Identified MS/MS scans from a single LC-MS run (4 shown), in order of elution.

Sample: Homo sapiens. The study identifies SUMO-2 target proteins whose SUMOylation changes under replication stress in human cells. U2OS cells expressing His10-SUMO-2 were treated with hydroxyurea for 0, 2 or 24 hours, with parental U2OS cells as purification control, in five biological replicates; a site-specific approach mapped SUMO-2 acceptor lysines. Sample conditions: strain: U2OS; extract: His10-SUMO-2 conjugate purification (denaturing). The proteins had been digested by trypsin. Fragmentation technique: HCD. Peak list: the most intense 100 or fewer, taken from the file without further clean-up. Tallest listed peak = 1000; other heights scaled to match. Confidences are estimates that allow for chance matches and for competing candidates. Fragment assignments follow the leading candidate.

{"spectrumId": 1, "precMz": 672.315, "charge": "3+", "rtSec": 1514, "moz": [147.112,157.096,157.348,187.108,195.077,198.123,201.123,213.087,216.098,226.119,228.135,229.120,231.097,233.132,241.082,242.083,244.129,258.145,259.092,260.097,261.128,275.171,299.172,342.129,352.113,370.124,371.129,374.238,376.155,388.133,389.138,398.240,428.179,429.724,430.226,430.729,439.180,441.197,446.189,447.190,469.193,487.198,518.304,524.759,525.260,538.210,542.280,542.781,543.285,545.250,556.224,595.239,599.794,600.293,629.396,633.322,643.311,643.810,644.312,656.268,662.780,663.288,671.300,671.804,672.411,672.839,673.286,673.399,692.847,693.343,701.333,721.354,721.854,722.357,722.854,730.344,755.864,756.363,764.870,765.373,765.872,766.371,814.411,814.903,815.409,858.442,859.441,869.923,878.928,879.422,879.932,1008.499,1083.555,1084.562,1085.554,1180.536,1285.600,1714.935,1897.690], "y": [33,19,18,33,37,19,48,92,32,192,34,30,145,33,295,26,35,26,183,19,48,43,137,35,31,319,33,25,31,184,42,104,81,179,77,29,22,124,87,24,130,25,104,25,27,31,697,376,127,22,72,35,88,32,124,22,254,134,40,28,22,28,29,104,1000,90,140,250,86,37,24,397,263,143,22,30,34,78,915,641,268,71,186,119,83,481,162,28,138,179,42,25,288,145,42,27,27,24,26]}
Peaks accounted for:
| m/z | ion |
|---|---|
| 147.112 | y1+ +K |
| 518.304 | y5+ |
| 858.442 | y8+ +PQD |
| 429.724 | y8++ |
| 1083.555 | y10+ +PQ |
| 542.280 | y10++ |
| 599.794 | y11++ +D |
| 1285.600 | y12+ +S |
| 643.311 | y12++ |
| 692.847 | y13++ +V |
| 721.354 | y14++ +G |
| 764.870 | y15++ +S |
| 814.411 | y16++ +V |
| 878.928 | y17++ +E |
| 259.092 | b2+ +EE |
| 388.133 | b3+ +E |
| 487.198 | b4+ +V |
| 755.864 | y15-H2O++ |
| 756.363 | y15-NH3++ |
| 869.923 | y17-H2O++ |
| 241.082 | b2-H2O+ |
| 370.124 | b3-H2O+ |
| 469.193 | b4-H2O+ |
| 556.224 | b5-H2O+ |
| 231.097 | a2+ |
| 157.096 | int. GV |
| 187.108 | int. VS |
| 198.123 | int. PQ-CO |
| 201.123 | int. EV-CO |
| 213.087 | int. DP |
| 216.098 | int. AGS |
| 226.119 | int. PQ |
| 229.120 | int. EV |
| 244.129 | int. VSG |
| 428.179 | int. SDPQ |
| 242.083 | b2-H2O+ M+1 |
| 260.097 | b2+ M+1 |
| 371.129 | b3-H2O+ M+1 |
| 389.138 | b3+ M+1 |
| 430.226 | y8++ M+1 |
| 430.729 | y8++ M+2 |
| 542.781 | y10++ M+1 |
| 543.285 | y10++ M+2 |
| 600.293 | y11++ M+1 |
| 643.810 | y12++ M+1 |
| 644.312 | y12++ M+2 |
| 693.343 | y13++ M+1 |
| 721.854 | y14++ M+1 |
| 722.357 | y14++ M+2 |
| 722.854 | y14++ M+3 |
| 765.373 | y15++ M+1 |
| 765.872 | y15++ M+2 |
| 766.371 | y15++ M+3 |
| 859.441 | y8+ M+1 |
| 879.422 | y17++ M+1 |
| 1084.562 | y10+ M+1 |
Shortlist: {"EEEVSGVSDPQPQDAGSRK": "99%"}
Matched intensity: 73%

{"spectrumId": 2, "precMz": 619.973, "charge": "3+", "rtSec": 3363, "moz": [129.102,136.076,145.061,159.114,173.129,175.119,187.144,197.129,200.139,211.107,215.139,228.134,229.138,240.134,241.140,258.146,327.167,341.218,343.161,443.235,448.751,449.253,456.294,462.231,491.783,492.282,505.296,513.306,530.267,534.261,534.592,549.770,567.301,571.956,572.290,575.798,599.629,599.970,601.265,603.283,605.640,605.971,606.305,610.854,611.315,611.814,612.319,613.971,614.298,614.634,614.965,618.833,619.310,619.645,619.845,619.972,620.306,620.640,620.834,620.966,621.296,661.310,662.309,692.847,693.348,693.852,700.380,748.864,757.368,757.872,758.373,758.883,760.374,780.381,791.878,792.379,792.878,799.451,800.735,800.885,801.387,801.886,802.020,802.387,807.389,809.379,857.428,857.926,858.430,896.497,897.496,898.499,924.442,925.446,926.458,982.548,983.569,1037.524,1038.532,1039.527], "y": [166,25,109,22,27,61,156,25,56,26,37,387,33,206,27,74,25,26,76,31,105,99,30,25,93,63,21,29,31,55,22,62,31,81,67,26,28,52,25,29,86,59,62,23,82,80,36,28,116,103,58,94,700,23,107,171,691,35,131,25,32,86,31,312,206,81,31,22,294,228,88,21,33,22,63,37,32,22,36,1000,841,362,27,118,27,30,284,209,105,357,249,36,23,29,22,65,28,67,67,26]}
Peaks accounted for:
| m/z | ion |
|---|---|
| 175.119 | y1+ +R |
| 443.235 | y4+ +PGN |
| 530.267 | y5+ +S |
| 661.310 | y6+ +M |
| 760.374 | y7+ +V |
| 575.798 | y10++ +RPH |
| 611.315 | y11++ +A |
| 692.847 | y12++ +Y |
| 757.368 | y13++ +E |
| 800.885 | y14++ +S |
| 534.261 | y14+++ |
| 857.428 | y15++ +L |
| 571.956 | y15+++ |
| 145.061 | b1+ +(+43.01)-T |
| 258.146 | b2+ +L |
| 549.770 | b9++ |
| 748.864 | y13-NH3++ |
| 791.878 | y14-H2O++ |
| 240.134 | b2-H2O+ |
| 327.167 | b3-H2O+ |
| 613.971 | precursor-H2O+++ |
| 614.298 | precursor-NH3+++ |
| 619.972 | precursor+++ |
| 136.076 | immonium Y |
| 241.140 | b2-H2O+ M+1 |
| 534.592 | y14+++ M+1 |
| 572.290 | y15+++ M+1 |
| 611.814 | y11++ M+1 |
| 612.319 | y11++ M+2 |
| 614.634 | precursor-NH3+++ M+1 |
| 614.965 | precursor-NH3+++ M+2 |
| 662.309 | y6+ M+1 |
| 693.348 | y12++ M+1 |
| 693.852 | y12++ M+2 |
| 757.872 | y13++ M+1 |
| 758.373 | y13++ M+2 |
| 792.379 | y14-H2O++ M+1 |
| 792.878 | y14-H2O++ M+2 |
| 801.387 | y14++ M+1 |
| 801.886 | y14++ M+2 |
| 802.387 | y14++ M+3 |
| 857.926 | y15++ M+1 |
| 858.430 | y15++ M+2 |
Shortlist: {"(+43.01)-TLSEYARPHVMSPGNR": "99%"}
Matched intensity: 55%

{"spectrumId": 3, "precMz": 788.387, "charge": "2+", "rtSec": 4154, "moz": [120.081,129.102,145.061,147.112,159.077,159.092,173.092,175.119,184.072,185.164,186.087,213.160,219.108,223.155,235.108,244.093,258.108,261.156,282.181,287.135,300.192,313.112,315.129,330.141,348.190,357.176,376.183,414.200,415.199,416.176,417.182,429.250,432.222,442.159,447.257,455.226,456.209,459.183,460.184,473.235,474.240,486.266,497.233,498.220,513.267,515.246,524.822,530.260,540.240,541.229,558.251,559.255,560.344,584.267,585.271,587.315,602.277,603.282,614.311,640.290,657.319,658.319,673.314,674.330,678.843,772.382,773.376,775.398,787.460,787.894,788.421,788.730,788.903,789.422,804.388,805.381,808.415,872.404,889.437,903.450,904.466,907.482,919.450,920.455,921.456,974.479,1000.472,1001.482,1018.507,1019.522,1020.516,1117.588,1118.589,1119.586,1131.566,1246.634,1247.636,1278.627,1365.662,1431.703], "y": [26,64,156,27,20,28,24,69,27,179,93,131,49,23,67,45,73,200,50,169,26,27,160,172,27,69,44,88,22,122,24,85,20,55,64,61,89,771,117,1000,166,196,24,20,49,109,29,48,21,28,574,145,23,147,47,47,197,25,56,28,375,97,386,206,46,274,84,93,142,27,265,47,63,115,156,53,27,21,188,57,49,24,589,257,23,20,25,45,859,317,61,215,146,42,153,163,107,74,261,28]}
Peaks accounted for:
| m/z | ion |
|---|---|
| 147.112 | y1+ +K |
| 261.156 | y2+ +N |
| 376.183 | y3+ +D |
| 473.235 | y4+ +P |
| 602.277 | y5+ +E |
| 673.314 | y6+ +A |
| 772.382 | y7+ +V |
| 919.450 | y8+ +F |
| 1117.588 | y10+ +VV |
| 1246.634 | y11+ +E |
| 1431.703 | y13+ +GQ |
| 145.061 | b1+ +(+43.01)-T |
| 330.141 | b3+ +GQ |
| 459.183 | b4+ +E |
| 558.251 | b5+ +V |
| 657.319 | b6+ +V |
| 804.388 | b7+ +F |
| 903.450 | b8+ +V |
| 129.102 | y1-H2O+ |
| 455.226 | y4-H2O+ |
| 456.209 | y4-NH3+ |
| 584.267 | y5-H2O+ |
| 678.843 | y12-H2O++ |
| 184.072 | b2-H2O+ |
| 313.112 | b3-NH3+ |
| 442.159 | b4-NH3+ |
| 540.240 | b5-H2O+ |
| 541.229 | b5-NH3+ |
| 640.290 | b6-NH3+ |
| 530.260 | a5+ |
| 186.087 | int. GQ |
| 258.108 | int. QE |
| 315.129 | int. GQE |
| 357.176 | int. QEV |
| 414.200 | int. GQEV |
| 120.081 | immonium F |
| 460.184 | b4+ M+1 |
| 474.240 | y4+ M+1 |
| 559.255 | b5+ M+1 |
| 585.271 | y5-H2O+ M+1 |
| 603.282 | y5+ M+1 |
| 658.319 | b6+ M+1 |
| 920.455 | y8+ M+1 |
| 921.456 | y8+ M+2 |
| 1118.589 | y10+ M+1 |
| 1119.586 | y10+ M+2 |
| 1247.636 | y11+ M+1 |
Shortlist: {"(+43.01)-TGQEVVFVAEPDNK": "99%"}
Matched intensity: 61%

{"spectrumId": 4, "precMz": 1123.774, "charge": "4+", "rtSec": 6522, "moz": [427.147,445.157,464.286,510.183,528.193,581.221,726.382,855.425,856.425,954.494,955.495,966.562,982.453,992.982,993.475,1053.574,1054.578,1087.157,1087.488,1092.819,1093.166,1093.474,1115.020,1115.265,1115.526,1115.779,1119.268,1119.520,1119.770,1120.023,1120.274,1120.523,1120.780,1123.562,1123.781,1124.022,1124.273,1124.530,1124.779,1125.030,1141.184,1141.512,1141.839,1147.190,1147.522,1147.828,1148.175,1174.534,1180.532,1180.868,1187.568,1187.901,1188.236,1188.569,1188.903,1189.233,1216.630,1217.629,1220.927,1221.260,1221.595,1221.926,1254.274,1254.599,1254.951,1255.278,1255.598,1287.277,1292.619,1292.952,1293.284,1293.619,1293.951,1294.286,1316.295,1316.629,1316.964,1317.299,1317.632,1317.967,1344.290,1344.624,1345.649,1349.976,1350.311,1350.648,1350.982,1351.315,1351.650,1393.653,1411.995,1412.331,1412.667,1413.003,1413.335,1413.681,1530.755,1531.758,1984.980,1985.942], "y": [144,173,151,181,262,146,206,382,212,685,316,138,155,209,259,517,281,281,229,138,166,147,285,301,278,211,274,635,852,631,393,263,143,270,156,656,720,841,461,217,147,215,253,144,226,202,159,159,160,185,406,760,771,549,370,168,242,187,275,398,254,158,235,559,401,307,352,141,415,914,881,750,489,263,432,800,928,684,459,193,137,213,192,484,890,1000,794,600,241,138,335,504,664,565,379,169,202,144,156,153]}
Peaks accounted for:
| m/z | ion |
|---|---|
| 464.286 | y4+ |
| 726.382 | y6+ +FD |
| 855.425 | y7+ +E |
| 954.494 | y8+ +V |
| 1053.574 | y9+ +V |
| 1216.630 | y10+ +Y |
| 1345.649 | y11+ +E |
| 1530.755 | y13+ +GQ |
| 1984.980 | y17+ |
| 992.982 | y17++ |
| 1187.568 | y30+++ |
| 1254.274 | y32+++ +TV |
| 1292.619 | y33+++ +D |
| 1316.295 | y34+++ +A |
| 1349.976 | y35+++ +T |
| 1411.995 | y37+++ +GE |
| 445.157 | b4+ |
| 1092.819 | b29+++ |
| 1147.190 | b30+++ +Y |
| 427.147 | b4-H2O+ |
| 528.193 | b5-H2O+ |
| 1119.268 | precursor-H2O++++ |
| 1119.520 | precursor-NH3++++ |
| 1123.781 | precursor++++ |
| 856.425 | y7+ M+1 |
| 955.495 | y8+ M+1 |
| 993.475 | y17++ M+1 |
| 1054.578 | y9+ M+1 |
| 1119.770 | precursor-NH3++++ M+1 |
| 1120.023 | precursor-NH3++++ M+2 |
| 1120.274 | precursor-NH3++++ M+3 |
| 1124.022 | precursor++++ M+1 |
| 1124.273 | precursor++++ M+2 |
| 1124.530 | precursor++++ M+3 |
| 1147.522 | b30+++ M+1 |
| 1187.901 | y30+++ M+1 |
| 1188.236 | y30+++ M+2 |
| 1188.569 | y30+++ M+3 |
| 1217.629 | y10+ M+1 |
| 1254.599 | y32+++ M+1 |
| 1292.952 | y33+++ M+1 |
| 1293.284 | y33+++ M+2 |
| 1293.619 | y33+++ M+3 |
| 1316.629 | y34+++ M+1 |
| 1316.964 | y34+++ M+2 |
| 1317.299 | y34+++ M+3 |
| 1350.311 | y35+++ M+1 |
| 1350.648 | y35+++ M+2 |
| 1350.982 | y35+++ M+3 |
| 1412.331 | y37+++ M+1 |
| 1412.667 | y37+++ M+2 |
| 1413.003 | y37+++ M+3 |
| 1531.758 | y13+ M+1 |
Shortlist: {"EEGETADTVGC(+57.02)C(+57.02)SLRVEHINLHPELDGQEYVVEFDFLGK": "90%"}
Matched intensity: 68%